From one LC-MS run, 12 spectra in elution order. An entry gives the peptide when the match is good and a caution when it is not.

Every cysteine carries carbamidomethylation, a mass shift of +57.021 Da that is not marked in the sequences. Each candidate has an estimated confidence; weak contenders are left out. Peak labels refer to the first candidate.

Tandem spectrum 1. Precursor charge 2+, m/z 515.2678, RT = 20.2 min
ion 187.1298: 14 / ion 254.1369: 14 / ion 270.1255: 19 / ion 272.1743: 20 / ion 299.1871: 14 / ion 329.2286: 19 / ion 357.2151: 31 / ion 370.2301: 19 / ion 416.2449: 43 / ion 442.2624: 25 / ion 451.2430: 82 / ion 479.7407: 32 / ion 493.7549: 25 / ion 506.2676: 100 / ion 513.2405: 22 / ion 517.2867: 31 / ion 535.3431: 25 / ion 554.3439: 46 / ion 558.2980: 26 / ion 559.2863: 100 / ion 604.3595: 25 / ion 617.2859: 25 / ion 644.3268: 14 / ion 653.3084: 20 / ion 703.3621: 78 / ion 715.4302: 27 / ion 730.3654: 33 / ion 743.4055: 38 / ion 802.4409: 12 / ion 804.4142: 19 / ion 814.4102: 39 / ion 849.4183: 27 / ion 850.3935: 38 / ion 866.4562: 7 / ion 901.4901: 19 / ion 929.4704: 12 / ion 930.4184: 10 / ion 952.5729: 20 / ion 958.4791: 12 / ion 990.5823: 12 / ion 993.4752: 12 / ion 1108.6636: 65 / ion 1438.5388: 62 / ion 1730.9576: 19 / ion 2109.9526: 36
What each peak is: 416.24 = y4 | 517.29 = y5 | 703.36 = y6 | 804.41 = y7 | 901.49 = y8 | 451.24 = y8(2+) | 958.48 = y9 | 479.74 = y9(2+) | 513.24 = b5 | 506.27 = precursor-H2O(2+)
Suggested sequence: AGPTWTPTAK, strong, 95%
Formula: C47H72N12O14; Matched intensity: 32%; Backbone bonds with an ion: 6 of 9; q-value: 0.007

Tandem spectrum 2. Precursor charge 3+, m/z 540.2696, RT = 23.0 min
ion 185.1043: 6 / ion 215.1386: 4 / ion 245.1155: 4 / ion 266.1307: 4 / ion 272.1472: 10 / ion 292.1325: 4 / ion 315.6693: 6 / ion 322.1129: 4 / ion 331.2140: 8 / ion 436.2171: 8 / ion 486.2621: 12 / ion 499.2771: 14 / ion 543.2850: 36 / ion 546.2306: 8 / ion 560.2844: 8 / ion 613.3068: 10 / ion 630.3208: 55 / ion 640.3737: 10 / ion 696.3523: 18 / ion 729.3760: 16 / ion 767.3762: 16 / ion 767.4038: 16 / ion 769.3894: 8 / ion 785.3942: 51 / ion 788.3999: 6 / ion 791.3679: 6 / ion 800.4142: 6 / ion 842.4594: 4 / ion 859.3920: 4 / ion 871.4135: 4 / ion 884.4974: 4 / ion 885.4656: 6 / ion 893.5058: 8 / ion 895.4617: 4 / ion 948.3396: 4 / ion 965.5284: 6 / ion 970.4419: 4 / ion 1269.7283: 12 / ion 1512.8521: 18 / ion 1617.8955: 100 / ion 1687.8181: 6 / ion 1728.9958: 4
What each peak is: nothing assigned
Suggested sequence: no reliable match

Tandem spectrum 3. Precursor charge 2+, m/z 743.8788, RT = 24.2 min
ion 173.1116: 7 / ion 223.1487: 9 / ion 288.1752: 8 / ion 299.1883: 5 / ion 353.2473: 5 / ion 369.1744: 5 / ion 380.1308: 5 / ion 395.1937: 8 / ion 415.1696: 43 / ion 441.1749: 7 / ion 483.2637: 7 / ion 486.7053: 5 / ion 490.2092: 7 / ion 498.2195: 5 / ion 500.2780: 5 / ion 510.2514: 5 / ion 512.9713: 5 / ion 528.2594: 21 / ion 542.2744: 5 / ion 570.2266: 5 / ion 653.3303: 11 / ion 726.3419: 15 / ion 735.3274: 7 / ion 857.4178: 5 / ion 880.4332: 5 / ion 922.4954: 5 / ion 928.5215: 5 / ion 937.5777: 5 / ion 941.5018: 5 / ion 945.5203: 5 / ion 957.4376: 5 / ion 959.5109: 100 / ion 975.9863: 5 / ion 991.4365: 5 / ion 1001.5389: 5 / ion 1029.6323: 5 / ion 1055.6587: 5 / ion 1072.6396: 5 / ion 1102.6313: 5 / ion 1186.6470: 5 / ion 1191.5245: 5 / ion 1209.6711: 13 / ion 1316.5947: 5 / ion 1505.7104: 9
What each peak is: 959.51 = y9 | 1072.64 = y10 | 1209.67 = y11 | 415.17 = b3 | 528.26 = b4 | 941.50 = y9-H2O | 653.33 = y12-H2O(2+) | 510.25 = b4-H2O
Suggested sequence: YNHIPDTSSLAIR, moderate, 75%

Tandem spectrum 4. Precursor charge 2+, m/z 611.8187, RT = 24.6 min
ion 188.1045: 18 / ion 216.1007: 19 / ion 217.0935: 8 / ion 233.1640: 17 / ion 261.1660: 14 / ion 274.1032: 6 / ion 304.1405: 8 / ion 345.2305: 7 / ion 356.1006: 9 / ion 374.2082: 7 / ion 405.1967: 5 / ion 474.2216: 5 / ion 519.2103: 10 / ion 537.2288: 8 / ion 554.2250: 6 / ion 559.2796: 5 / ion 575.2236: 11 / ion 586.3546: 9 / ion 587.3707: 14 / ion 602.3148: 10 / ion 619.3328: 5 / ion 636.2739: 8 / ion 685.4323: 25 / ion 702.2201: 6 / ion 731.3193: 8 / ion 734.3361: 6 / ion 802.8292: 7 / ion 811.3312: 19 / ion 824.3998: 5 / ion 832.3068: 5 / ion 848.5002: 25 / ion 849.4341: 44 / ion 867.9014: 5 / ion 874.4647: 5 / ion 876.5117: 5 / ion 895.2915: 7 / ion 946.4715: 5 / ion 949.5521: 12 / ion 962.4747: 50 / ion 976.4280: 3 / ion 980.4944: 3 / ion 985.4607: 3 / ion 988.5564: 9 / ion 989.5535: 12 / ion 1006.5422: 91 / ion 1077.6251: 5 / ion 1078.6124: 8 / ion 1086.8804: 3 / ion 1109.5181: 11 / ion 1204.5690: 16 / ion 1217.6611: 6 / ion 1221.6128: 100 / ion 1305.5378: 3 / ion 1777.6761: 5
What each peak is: 619.33 = y6 | 962.47 = y9 | 1109.52 = y10 | 261.17 = b2 | 602.31 = y6-NH3 | 233.16 = a2
Suggested sequence: IFIDDGSTNIK, moderate, 75%

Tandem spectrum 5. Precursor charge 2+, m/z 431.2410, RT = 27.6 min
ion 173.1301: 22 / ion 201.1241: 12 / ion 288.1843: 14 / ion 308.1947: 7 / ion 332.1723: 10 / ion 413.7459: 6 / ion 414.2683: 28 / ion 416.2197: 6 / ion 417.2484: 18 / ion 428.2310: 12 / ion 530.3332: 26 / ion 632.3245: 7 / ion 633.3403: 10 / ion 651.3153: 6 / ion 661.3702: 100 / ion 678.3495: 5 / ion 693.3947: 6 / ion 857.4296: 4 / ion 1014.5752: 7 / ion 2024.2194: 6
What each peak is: 417.25 = y3 | 530.33 = y4 | 661.37 = y5 | 201.12 = b2 | 332.17 = b3 | 173.13 = a2
Suggested sequence: SIMIEIR, weak, 60%

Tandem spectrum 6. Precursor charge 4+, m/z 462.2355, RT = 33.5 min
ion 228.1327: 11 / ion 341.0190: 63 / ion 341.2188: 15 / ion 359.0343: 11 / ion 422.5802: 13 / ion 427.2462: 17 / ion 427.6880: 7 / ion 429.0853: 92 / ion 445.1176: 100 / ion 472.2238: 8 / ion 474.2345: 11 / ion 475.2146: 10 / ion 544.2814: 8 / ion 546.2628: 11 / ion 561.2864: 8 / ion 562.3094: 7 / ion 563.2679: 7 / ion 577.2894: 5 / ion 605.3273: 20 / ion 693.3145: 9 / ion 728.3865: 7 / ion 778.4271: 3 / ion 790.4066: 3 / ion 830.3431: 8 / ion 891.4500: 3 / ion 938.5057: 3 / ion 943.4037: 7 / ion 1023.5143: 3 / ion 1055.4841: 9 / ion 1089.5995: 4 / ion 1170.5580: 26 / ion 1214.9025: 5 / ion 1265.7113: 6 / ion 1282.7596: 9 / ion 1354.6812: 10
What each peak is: 693.31 = y5 | 830.34 = y6 | 943.40 = y7 | 472.22 = y7(2+) | 1170.56 = y9 | 1354.68 = y11 | 728.39 = y12(2+) | 563.27 = b5 | 790.41 = b7 | 577.29 = y9-NH3(2+) | 474.23 = b4-H2O | 475.21 = b4-NH3 | 546.26 = b5-NH3 | 341.22 = int. LNI
Suggested sequence: QYVTALNIIHYMHDK, very strong, 98%
Formula: C84H128N22O23S; Matched intensity: 25%; Backbone bonds with an ion: 8 of 14; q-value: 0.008

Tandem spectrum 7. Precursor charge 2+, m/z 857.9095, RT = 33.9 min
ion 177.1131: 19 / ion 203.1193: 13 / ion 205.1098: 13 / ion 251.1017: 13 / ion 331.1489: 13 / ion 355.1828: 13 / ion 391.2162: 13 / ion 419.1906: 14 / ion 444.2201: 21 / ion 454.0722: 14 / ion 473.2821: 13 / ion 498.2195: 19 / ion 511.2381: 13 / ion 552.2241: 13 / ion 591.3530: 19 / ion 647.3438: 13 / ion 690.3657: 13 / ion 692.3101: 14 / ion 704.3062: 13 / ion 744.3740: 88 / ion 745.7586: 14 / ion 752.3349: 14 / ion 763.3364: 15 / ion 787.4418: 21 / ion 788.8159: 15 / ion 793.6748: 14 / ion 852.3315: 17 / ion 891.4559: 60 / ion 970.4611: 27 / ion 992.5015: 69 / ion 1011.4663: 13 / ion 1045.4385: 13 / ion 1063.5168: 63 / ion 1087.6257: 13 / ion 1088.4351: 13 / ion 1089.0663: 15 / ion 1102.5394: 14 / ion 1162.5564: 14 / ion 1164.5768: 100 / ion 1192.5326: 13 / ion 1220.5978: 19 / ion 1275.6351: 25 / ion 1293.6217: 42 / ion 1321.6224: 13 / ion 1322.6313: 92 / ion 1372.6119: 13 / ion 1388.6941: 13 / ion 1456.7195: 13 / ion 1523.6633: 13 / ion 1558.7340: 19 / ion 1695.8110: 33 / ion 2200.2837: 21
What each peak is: nothing assigned
Suggested sequence: no reliable match
Some peaks fit a peptide that may have been co-isolated: GISYETATFPWAASGR, 2+, precursor 857.41. Ions: 744.37 = y7 | 891.46 = y8 | 970.46 = b9 | 992.50 = y9 | 1164.58 = y11 | 1293.62 = y12

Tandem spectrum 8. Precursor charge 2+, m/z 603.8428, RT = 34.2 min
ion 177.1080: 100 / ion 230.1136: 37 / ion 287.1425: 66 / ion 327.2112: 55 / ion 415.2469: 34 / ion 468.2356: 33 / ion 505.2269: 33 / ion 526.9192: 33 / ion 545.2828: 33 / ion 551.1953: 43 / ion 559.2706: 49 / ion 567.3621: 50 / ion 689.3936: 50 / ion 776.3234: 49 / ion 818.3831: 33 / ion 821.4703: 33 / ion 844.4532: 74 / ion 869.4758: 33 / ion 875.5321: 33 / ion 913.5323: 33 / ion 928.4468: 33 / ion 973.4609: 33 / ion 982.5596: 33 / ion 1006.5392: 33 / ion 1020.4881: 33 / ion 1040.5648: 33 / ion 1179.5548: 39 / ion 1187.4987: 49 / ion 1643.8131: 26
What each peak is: nothing assigned
Suggested sequence: not identified

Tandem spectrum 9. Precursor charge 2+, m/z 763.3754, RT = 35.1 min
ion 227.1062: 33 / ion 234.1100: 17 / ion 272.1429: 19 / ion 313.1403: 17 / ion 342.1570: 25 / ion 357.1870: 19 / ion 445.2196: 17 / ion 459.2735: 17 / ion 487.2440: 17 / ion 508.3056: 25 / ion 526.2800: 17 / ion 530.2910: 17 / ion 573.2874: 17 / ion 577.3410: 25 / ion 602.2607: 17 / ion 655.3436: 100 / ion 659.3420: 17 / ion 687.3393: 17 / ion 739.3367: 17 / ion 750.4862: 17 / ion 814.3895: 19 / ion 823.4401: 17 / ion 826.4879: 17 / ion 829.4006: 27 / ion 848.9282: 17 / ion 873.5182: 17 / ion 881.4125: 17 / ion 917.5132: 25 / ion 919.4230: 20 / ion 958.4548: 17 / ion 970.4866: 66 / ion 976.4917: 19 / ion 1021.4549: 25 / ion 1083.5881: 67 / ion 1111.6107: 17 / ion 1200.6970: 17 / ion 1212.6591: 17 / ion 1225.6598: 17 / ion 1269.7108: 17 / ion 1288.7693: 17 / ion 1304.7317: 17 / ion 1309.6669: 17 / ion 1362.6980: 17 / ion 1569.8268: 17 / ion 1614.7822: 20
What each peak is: 508.31 = y4 | 823.44 = y7 | 970.49 = y8 | 1083.59 = y9 | 1212.66 = y10 | 1309.67 = y11 | 655.34 = y11(2+) | 919.42 = b8
Suggested sequence: TDPELFDTVIGYR, strong, 95%
Formula: C69H104N16O23; Matched intensity: 32%; Backbone bonds with an ion: 7 of 12; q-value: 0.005

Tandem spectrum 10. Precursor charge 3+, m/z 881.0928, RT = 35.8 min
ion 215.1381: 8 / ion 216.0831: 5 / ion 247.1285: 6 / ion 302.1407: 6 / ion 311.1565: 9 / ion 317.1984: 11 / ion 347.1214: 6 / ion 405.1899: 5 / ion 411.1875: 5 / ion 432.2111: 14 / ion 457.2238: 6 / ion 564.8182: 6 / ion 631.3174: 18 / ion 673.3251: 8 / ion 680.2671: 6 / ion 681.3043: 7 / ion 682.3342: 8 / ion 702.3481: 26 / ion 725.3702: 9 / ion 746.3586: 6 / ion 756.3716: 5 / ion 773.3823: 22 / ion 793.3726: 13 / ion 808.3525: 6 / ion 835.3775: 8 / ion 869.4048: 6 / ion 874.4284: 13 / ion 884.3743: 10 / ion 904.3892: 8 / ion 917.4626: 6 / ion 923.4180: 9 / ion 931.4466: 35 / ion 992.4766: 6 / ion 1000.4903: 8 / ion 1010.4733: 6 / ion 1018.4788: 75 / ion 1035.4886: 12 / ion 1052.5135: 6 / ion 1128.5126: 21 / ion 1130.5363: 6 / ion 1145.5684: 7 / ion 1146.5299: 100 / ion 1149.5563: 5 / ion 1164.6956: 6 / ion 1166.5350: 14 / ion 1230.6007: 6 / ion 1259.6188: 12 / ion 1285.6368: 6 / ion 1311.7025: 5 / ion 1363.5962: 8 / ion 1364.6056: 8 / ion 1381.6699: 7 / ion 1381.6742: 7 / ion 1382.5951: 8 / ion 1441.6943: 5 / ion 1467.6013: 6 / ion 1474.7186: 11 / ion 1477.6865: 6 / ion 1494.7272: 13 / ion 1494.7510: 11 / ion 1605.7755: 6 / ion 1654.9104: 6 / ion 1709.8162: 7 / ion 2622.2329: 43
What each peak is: 317.20 = y3 | 432.21 = y4 | 631.32 = y6 | 702.35 = y7 | 773.38 = y8 | 874.43 = y9 | 931.45 = y10 | 1018.48 = y11 | 1146.53 = y12 | 1259.62 = y13 | 1474.72 = y15 | 1605.78 = y16 | 835.38 = b6 | 1035.49 = b8 | 1166.54 = b9 | 1381.67 = b11 | 1494.73 = b12 | 1709.82 = b14 | 756.37 = y8-NH3 | 457.22 = y10-H2O(2+) | 1000.49 = y11-H2O | 1128.51 = y12-H2O | 904.39 = b7-H2O | 1149.56 = b9-NH3 | 1363.60 = b11-H2O | 1364.61 = b11-NH3 | 682.33 = b11-H2O(2+) | 1477.69 = b12-NH3 | 215.14 = a2
Suggested sequence: IEKDWYSLMNTIQSGTAAQADAAR as its M+1 isotope, strong, 90%
Formula: C113H178N32O39S; Matched intensity: 64%; Backbone bonds with an ion: 13 of 23

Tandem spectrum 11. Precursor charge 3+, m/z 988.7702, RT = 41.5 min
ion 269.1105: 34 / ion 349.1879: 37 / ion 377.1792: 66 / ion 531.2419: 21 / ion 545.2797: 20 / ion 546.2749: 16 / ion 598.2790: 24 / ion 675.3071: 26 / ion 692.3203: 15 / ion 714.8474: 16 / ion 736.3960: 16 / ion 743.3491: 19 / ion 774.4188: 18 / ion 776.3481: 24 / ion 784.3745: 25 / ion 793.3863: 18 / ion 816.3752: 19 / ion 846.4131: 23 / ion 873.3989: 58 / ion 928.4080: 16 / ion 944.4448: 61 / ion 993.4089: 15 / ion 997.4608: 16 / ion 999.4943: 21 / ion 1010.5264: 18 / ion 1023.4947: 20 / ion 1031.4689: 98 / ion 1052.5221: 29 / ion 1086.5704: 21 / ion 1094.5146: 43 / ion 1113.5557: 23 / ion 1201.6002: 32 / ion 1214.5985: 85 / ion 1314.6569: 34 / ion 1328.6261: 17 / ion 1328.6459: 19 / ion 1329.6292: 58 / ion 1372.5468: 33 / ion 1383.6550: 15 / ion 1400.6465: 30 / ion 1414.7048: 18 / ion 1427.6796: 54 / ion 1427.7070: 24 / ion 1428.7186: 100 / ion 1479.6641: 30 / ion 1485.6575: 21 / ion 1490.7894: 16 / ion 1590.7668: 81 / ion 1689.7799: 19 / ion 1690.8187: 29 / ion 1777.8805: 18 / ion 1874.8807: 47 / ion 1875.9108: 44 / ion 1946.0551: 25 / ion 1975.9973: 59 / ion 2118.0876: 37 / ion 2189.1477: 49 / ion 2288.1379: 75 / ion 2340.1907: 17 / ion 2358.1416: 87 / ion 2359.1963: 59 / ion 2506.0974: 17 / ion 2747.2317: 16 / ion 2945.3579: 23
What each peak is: 598.28 = y5 | 816.38 = y7 | 873.40 = y8 | 944.44 = y9 | 1031.47 = y10 | 1201.60 = y12 | 1479.66 = y14 | 993.41 = b10 | 1372.55 = b13 | 1485.66 = b14 | 1689.78 = y16-H2O
Suggested sequence: QNGDGYGTSLTYDIYDGISAGFAYSNSK, strong, 90%
Formula: C130H186N32O48; Matched intensity: 19%; Backbone bonds with an ion: 9 of 27; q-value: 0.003

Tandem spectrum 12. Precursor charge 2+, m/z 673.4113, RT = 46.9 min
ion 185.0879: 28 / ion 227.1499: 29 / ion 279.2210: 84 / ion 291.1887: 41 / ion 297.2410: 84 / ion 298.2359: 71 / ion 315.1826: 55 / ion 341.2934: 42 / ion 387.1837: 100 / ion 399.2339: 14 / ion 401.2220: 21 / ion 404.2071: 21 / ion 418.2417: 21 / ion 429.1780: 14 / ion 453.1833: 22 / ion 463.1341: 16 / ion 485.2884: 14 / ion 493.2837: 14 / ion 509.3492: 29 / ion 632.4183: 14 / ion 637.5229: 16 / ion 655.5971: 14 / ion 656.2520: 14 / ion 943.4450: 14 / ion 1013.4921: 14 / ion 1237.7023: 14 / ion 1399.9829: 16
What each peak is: nothing assigned
Suggested sequence: no peptide assigned

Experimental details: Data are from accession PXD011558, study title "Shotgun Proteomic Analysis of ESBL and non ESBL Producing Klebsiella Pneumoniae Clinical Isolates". The sample was obtained from Klebsiella pneumoniae subsp. pneumoniae KP5-1. Shotgun proteomics of clinical Klebsiella pneumoniae isolates, comparing isolates that produce extended-spectrum beta-lactamase (ESBL) with non-producers. Enzyme used for proteolysis: trypsin. Acquired on TripleTOF 5600.